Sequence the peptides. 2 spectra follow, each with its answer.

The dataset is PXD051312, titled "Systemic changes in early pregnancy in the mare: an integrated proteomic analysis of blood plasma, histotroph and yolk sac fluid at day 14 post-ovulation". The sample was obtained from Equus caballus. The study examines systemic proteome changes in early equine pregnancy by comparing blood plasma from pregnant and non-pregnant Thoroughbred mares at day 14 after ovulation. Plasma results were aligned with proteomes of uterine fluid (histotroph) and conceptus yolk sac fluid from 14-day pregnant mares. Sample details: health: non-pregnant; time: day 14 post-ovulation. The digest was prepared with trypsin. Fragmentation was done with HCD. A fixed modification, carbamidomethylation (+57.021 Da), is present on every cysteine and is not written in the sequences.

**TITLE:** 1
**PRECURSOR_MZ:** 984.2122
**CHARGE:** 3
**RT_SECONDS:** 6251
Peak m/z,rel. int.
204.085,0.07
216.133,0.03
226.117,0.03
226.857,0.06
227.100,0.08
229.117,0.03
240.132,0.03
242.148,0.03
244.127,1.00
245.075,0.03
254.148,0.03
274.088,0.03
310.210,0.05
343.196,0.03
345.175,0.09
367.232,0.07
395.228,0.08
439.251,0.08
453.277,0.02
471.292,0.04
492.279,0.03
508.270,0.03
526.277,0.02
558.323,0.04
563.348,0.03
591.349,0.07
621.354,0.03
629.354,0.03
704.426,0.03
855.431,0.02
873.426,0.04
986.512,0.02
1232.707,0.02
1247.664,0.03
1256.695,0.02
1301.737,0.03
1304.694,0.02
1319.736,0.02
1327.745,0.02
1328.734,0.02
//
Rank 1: [Gln->pyro-Glu]-QGLLPVLESLKASFLAAIDEASKQLTPQ
Assignment confidence: high, 90%
Competing matches: none close
Modified residues: cyclisation to pyroglutamate on the N-terminus
Monoisotopic mass: 2949.6063 Da
Precursor error: +2.9 ppm
Bonds covered: 8 of 27
Organism: Equus caballus
Assignments: 216.133 is int SK; 226.117 is y2-18; 227.100 is y2-17; 229.117 is int ID; 242.148 is int QL; 244.127 is y2; 245.075 is int DE; 254.148 is a3; 310.210 is int LPV; 343.196 is int QLT; 345.175 is y3; 367.232 is a4; 395.228 is b4; 439.251 is int PVLE; 471.292 is int KQLT; 492.279 is b5; 563.348 is a6; 591.349 is b6; 704.426 is b7; 1232.707 is b12; 1301.737 is b13-18; 1319.736 is b13

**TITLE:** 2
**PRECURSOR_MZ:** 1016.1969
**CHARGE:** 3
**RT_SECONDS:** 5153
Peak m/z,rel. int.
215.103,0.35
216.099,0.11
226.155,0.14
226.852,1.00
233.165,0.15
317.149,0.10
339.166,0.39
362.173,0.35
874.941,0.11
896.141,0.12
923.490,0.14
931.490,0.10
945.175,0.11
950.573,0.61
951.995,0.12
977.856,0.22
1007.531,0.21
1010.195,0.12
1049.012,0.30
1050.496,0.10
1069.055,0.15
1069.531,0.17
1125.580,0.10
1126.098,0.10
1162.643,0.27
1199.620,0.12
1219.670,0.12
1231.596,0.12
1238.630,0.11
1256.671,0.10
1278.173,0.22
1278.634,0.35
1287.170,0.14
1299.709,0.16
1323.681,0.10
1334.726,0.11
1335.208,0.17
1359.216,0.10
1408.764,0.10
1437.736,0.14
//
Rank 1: DVFLGTFLYEYSRRHPDYSVSLLLR
Assignment confidence: high, 90%
Competing matches: none close
Modified residues: none
Monoisotopic mass: 3045.5712 Da
Precursor error: -0.8 ppm
Bonds covered: 7 of 24
Organism: Equus caballus
Assignments: 215.103 is b2; 362.173 is b3; 931.490 is y15(2+); 950.573 is y8; 977.856 is y24(3+); 1010.195 is prec-18(3+); 1049.012 is b17(2+); 1069.055 is y17-17(2+); 1125.580 is y18-17(2+); 1162.643 is y10; 1278.173 is y21-17(2+); 1299.709 is y11